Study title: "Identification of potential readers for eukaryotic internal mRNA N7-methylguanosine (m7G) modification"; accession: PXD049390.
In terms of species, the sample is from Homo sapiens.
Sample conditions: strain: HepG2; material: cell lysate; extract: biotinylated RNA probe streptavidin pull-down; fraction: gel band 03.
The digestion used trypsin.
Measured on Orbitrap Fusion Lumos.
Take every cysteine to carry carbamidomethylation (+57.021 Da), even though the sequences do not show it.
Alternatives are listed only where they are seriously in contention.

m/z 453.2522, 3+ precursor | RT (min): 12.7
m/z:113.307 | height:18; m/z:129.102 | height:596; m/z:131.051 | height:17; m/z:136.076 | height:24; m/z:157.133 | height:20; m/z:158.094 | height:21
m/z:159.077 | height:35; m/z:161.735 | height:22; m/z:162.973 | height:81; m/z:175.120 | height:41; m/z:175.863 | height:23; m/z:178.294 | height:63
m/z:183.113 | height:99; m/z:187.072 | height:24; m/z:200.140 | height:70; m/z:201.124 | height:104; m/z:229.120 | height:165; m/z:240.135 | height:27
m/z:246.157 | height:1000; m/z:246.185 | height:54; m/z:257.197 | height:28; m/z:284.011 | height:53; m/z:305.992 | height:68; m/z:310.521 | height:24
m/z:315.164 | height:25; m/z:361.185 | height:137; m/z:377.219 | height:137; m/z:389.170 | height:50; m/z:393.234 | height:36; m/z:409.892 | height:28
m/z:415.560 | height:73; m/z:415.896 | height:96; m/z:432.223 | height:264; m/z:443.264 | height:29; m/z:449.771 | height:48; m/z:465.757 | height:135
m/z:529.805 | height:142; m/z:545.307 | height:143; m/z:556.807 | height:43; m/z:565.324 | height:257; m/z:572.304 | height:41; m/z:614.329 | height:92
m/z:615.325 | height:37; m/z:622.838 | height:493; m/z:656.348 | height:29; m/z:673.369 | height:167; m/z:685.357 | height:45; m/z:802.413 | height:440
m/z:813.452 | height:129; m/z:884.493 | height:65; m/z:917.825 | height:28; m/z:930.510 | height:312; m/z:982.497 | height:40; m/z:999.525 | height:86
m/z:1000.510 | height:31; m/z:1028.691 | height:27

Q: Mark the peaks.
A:
ion	m/z
y1	175.120
y2	246.157
y3	361.185
y4	432.223
y5	545.307
y6	673.369
y7	802.413
y8	930.510
y8^2	465.757
y9^2	529.805
y10^2	565.324
y10^3	377.219
y11^2	622.838
y11^3	415.560
b2	229.120
b7	813.452
b10^2	556.807
y1-NH3	158.094
y11-NH3^2	614.329
a2	201.124
DA-CO internal	159.077
DA internal	187.072
AK internal	200.140
KK internal	257.197
DAKK internal	443.264
y11^3 iso1	415.896

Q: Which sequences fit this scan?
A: IDAKKEQLADAR, 0.99